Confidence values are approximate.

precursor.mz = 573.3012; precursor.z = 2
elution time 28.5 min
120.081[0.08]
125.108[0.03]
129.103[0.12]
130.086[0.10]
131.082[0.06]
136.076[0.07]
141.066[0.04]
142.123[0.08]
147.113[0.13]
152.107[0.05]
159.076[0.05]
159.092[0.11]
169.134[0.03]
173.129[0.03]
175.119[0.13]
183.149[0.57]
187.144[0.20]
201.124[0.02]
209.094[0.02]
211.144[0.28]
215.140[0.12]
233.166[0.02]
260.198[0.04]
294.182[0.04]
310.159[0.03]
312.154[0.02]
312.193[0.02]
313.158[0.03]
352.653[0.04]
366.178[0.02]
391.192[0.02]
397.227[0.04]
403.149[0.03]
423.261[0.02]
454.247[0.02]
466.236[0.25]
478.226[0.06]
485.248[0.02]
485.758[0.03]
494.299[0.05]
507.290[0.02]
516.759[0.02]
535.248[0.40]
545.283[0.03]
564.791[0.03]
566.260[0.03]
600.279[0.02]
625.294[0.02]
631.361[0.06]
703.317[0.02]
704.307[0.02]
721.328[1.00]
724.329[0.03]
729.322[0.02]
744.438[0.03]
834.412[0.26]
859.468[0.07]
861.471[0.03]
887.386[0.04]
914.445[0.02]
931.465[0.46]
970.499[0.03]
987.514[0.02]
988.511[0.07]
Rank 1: LTPLWGSTDR
Conf.: 99%
Modified residues: none | Formula: C51H80N14O16 | Calculated mass: 1144.5877 Da | Explained intensity: 70% | Backbone bonds with an ion: 8 of 9 | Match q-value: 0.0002 | Stretches of unproven order: T8-D9
Peak identities: [(159.092, "Imm-W"), (175.119, "y1"), (183.149, "int. PL-CO"), (187.144, "a2"), (211.144, "int. PL"), (215.140, "b2"), (294.182, "b3-H2O"), (312.193, "b3"), (352.653, "y6-NH3 2+"), (391.192, "y3"), (397.227, "int. PLW"), (454.247, "int. PLWG"), (466.236, "y8 2+"), (478.226, "y4"), (516.759, "y9 2+"), (535.248, "y5"), (564.791, "p-NH3 2+"), (703.317, "y6-H2O"), (704.307, "y6-NH3"), (721.328, "y6"), (834.412, "y7"), (914.445, "y8-NH3"), (931.465, "y8")]

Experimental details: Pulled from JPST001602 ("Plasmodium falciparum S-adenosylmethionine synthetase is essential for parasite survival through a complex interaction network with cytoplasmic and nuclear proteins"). Proteolytic enzyme: trypsin. Which fragmentation method? HCD.